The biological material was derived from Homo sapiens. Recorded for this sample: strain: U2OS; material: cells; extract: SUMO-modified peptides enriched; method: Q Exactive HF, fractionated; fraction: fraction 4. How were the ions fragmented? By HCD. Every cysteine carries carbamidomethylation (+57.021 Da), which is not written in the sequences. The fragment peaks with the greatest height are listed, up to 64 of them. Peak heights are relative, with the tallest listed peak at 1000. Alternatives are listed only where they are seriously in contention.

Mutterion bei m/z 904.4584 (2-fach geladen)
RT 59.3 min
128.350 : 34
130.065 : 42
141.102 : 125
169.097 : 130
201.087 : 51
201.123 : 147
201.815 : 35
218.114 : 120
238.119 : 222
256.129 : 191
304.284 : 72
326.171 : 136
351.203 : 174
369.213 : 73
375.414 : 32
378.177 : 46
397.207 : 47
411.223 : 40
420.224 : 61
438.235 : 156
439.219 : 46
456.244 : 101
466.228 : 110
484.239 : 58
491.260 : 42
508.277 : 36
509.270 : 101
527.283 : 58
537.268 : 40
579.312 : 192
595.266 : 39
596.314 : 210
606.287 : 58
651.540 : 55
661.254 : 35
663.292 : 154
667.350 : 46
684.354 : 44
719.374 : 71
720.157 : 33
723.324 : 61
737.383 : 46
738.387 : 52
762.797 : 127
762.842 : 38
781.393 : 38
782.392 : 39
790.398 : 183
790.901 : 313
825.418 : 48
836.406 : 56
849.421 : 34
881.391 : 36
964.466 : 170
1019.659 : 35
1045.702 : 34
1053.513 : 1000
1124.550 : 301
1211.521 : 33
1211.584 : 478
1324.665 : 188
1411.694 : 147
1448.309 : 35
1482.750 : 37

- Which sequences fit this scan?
  DLPASLSAPMSAAHQLQA - confident

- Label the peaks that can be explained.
  141.102 int(PA-28); 169.097 int(PA); 201.087 y2-17; 201.123 a2; 218.114 y2; 238.119 int(PAS-18); 256.129 int(PAS); 326.171 b3; 369.213 a4; 397.207 b4; 456.244 a5; 466.228 b5-18; 484.239 b5; 527.283 int(PASLSA); 579.312 b6-18; 595.266 int(PMSAAH); 596.314 y5; 667.350 y6; 684.354 b7; 737.383 b8-18; 738.387 y7; 781.393 y16-18(2+); 790.398 y16(2+); 790.901 y16(2+)+i; 825.418 y8; 1053.513 y10; 1124.550 y11; 1211.584 y12; 1324.665 y13; 1411.694 y14

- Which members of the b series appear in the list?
  b3, b4, b5 and b7.

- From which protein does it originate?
  Atrophin-1 (ATN1, P54259), residues 1125 to 1142.

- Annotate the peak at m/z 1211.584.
  m/z: 1211.584 | Ion: y12 | Description: the last 12 residues (SAPMSAAHQLQA), charge 1+